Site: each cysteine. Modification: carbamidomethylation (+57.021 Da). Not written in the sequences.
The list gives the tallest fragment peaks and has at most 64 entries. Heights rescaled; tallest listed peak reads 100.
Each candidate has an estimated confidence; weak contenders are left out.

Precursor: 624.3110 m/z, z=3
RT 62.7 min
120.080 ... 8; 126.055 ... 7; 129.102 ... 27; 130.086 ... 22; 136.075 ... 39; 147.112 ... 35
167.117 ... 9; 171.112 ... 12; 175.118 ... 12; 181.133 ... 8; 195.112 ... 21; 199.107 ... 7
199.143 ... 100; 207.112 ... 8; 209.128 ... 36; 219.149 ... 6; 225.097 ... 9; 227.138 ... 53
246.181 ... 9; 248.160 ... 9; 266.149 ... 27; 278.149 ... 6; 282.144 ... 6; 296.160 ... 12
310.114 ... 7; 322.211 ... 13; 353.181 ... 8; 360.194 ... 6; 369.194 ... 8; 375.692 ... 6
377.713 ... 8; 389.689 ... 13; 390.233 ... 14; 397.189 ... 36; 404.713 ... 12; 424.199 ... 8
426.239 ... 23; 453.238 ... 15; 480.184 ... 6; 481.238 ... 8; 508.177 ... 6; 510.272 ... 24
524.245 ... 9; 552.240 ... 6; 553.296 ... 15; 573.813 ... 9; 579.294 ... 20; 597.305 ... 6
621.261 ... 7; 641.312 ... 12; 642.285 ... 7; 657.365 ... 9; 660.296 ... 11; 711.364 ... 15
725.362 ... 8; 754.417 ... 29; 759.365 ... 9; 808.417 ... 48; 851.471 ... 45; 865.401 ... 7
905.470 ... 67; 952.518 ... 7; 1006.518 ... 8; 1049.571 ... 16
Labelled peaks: 129.102 -> y(1)-H2O | 130.086 -> y(1)-NH3 | 136.075 -> immonium Y | 147.112 -> y(1) | 167.117 -> int. PP-CO | 171.112 -> int. TP-CO | 195.112 -> int. PP | 199.107 -> int. TP | 199.143 -> a(2) | 209.128 -> b(2)-H2O | 225.097 -> int. HS | 227.138 -> b(2) | 246.181 -> y(2) | 278.149 -> int. TPP-H2O | 282.144 -> int. PPS | 296.160 -> int. TPP | 310.114 -> int. GDH | 322.211 -> b(3)-H2O | 353.181 -> int. PPSA | 389.689 -> b(7)++ | 390.233 -> y(4) | 404.713 -> y(8)++ | 424.199 -> b(8)-H2O++ | 453.238 -> y(9)++ | 553.296 -> y(5) | 641.312 -> b(6) | 711.364 -> y(7) | 808.417 -> y(8) | 865.401 -> b(8) | 905.470 -> y(9) | 1006.518 -> y(10)
Plausible peptides:
#1 (+26.02)-LSLEGDHSTPPSAYGSVK | strong, 90%
Monoisotopic mass: 1869.9109 Da | Backbone bonds with an ion: 11 of 17 | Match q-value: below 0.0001 | Stretches of unproven order: L1-S2, L3-D6, S12-A13, G15-S16

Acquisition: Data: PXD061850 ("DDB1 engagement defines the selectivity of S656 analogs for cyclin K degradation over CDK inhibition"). Sample: Homo sapiens. Proteolysis: trypsin. Spectra were acquired by HCD fragmentation; the instrument was Q Exactive HF.